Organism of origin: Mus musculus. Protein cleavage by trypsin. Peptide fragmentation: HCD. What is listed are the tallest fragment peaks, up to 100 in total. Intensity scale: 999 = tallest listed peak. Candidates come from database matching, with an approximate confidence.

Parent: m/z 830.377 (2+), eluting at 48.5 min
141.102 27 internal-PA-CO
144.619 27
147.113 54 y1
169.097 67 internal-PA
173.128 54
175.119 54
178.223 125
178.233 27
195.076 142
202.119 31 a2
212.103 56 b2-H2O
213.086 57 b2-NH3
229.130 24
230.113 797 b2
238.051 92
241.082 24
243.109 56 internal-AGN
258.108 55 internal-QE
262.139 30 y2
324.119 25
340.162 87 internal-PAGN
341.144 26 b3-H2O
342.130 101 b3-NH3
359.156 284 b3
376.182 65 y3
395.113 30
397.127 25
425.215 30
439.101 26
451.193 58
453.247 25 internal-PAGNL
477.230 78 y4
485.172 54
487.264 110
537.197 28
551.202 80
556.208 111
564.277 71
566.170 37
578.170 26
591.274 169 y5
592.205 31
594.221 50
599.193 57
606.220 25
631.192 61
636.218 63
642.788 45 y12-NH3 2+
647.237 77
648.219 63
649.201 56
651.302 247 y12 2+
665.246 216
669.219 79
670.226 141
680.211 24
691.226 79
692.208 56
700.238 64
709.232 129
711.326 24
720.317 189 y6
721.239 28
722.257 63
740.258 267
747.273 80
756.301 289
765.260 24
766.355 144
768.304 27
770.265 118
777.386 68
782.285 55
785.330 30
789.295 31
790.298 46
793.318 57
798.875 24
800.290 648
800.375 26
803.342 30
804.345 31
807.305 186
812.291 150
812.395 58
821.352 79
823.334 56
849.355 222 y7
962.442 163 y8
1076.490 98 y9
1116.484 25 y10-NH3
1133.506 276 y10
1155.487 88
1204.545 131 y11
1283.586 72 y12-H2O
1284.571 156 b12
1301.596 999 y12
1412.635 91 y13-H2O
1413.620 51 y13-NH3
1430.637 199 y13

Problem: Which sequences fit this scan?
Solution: TQEPAGNLEENTNDK [very strong, 99%]